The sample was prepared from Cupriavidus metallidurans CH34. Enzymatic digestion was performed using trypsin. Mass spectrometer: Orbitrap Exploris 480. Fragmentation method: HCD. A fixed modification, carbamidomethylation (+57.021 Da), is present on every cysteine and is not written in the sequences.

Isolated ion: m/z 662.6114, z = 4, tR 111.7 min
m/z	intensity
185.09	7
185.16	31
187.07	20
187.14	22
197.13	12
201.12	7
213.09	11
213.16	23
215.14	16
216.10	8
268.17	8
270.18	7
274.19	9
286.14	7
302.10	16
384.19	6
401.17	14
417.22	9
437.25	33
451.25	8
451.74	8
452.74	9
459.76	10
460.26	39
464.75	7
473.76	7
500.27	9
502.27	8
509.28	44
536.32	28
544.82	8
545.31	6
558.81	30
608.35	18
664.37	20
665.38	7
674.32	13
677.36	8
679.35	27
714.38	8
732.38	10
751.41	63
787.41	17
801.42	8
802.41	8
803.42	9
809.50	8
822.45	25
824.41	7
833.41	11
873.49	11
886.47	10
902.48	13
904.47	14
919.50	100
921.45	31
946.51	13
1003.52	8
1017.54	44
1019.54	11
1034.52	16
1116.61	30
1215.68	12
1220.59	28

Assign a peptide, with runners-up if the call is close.
LTAAGHQPGLAVVLVGEDPASQVYVR (confidence 99%)

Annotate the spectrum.
274.19 -> y2, 437.25 -> y3, 536.32 -> y4, 664.37 -> y5, 751.41 -> y6, 822.45 -> y7, 919.50 -> y8, 460.26 -> y8^2, 1034.52 -> y9, 1220.59 -> y11, 215.14 -> b2, 679.35 -> b7, 417.22 -> b9^2, 946.51 -> b10, 473.76 -> b10^2, 1017.54 -> b11, 509.28 -> b11^2, 1116.61 -> b12, 558.81 -> b12^2, 1215.68 -> b13, 608.35 -> b13^2, 902.48 -> y8-NH3, 451.25 -> y8-H2O^2, 451.74 -> y8-NH3^2, 197.13 -> b2-H2O, 268.17 -> b3-H2O, 464.75 -> b10-H2O^2, 500.27 -> b11-H2O^2, 187.14 -> a2, 185.09 -> int(DP-CO), 185.16 -> int(VL-CO), 187.07 -> int(GE), 213.09 -> int(DP), 213.16 -> int(VL), 216.10 -> int(SQ), 270.18 -> int(AVV), 286.14 -> int(VGE), 302.10 -> int(GED), 384.19 -> int(PASQ), 401.17 -> int(VGED)